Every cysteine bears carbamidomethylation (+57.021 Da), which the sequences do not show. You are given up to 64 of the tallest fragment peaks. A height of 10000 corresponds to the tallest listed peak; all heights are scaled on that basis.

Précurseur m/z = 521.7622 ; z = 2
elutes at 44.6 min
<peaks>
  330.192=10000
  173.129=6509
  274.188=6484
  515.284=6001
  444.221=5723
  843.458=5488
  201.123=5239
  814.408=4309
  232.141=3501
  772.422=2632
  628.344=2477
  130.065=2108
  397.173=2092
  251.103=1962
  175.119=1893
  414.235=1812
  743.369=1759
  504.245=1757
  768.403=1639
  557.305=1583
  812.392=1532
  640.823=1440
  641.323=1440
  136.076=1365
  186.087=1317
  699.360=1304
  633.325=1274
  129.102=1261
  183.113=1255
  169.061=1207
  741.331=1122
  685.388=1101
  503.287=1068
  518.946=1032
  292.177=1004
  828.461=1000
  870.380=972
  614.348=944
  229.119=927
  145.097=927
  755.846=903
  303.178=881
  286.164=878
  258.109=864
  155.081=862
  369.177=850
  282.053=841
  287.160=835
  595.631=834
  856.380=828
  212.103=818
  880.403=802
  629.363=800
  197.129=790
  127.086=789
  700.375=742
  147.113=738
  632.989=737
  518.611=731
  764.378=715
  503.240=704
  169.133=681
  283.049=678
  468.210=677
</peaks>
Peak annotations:
- y(1), 175.12
- y(5), 557.31
- y(6), 628.34
- y(7), 743.37
- y(8), 814.41
- b(2), 229.12
- b(4)-H2O, 397.17
- b(5)-H2O, 468.21
- a(2), 201.12
Proposed peptide: LDADAPVADR
Probability: 0.99
Could also be: n/a
Mods: none | Molecular formula: C43H71N13O17 | Theoretical neutral mass: 1041.5091 Da | Error: +0.7 ppm | Backbone bonds with an ion: 5 of 9 | Protein: Multifunctional non-homologous end joining DNA repair protein LigD (ligD, P9WNV3) | Observed mass: 1041.510 Da | Order taken from the database: L1-D2, P6-D9

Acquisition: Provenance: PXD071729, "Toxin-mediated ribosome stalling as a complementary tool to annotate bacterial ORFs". Species of origin: Mycobacterium tuberculosis H37Rv. Protease used: trypsin. The instrument was Orbitrap Eclipse.